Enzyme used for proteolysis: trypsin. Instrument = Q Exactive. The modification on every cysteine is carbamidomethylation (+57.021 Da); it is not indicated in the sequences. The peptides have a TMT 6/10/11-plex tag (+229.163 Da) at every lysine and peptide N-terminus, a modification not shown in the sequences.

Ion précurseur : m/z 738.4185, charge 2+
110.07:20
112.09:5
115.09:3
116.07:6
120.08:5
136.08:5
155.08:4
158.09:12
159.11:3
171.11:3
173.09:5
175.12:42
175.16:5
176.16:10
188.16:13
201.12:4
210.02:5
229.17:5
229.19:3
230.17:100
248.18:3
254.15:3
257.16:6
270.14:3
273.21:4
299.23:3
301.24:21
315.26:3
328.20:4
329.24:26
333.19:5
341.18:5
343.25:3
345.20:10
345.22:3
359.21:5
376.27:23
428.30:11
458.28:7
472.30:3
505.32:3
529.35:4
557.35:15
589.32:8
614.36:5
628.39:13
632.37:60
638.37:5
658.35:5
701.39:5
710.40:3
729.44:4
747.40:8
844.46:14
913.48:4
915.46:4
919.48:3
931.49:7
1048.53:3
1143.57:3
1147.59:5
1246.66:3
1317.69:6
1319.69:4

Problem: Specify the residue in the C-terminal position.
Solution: R, arginine.

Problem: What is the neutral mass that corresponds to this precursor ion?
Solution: 1474.822 Da, i.e. (m/z − 1.00728) × 2.

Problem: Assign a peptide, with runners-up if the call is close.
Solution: VVEATN(deam)SVTAVR, probability 99%

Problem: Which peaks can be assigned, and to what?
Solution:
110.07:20 [unassigned]
112.09:5 [Imm-R-NH3]
115.09:3 [unassigned]
116.07:6 [unassigned]
120.08:5 [unassigned]
136.08:5 [unassigned]
155.08:4 [internal AT-H2O]
158.09:12 [y1-NH3]
159.11:3 [unassigned]
171.11:3 [internal AV]
173.09:5 [internal AT]
175.12:42 [y1]
175.16:5 [unassigned]
176.16:10 [unassigned]
188.16:13 [unassigned]
201.12:4 [internal VT]
210.02:5 [unassigned]
229.17:5 [unassigned]
229.19:3 [unassigned]
230.17:100 [tag ion]
248.18:3 [unassigned]
254.15:3 [unassigned]
257.16:6 [y2-NH3]
270.14:3 [unassigned]
273.21:4 [unassigned]
299.23:3 [unassigned]
301.24:21 [a1]
315.26:3 [unassigned]
328.20:4 [y3-NH3]
329.24:26 [b1]
333.19:5 [unassigned]
341.18:5 [unassigned]
343.25:3 [unassigned]
345.20:10 [unassigned]
345.22:3 [y3]
359.21:5 [unassigned]
376.27:23 [unassigned]
428.30:11 [b2]
458.28:7 [unassigned]
472.30:3 [unassigned]
505.32:3 [unassigned]
529.35:4 [a3]
557.35:15 [b3]
589.32:8 [unassigned]
614.36:5 [y6-H2O]
628.39:13 [b4]
632.37:60 [y6]
638.37:5 [unassigned]
658.35:5 [unassigned]
701.39:5 [unassigned]
710.40:3 [unassigned]
729.44:4 [unassigned]
747.40:8 [y7]
844.46:14 [b6]
913.48:4 [b7-H2O]
915.46:4 [unassigned]
919.48:3 [y9]
931.49:7 [b7]
1048.53:3 [y10]
1143.57:3 [unassigned]
1147.59:5 [y11]
1246.66:3 [unassigned]
1317.69:6 [unassigned]
1319.69:4 [unassigned]

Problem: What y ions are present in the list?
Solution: y1, y3, y6, y7, y9, y10 and y11.

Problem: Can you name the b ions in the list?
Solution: b1, b2, b3, b4, b6 and b7.

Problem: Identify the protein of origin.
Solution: Transcriptional regulator ATRX (ATRX, P46100), residues 2335 to 2346.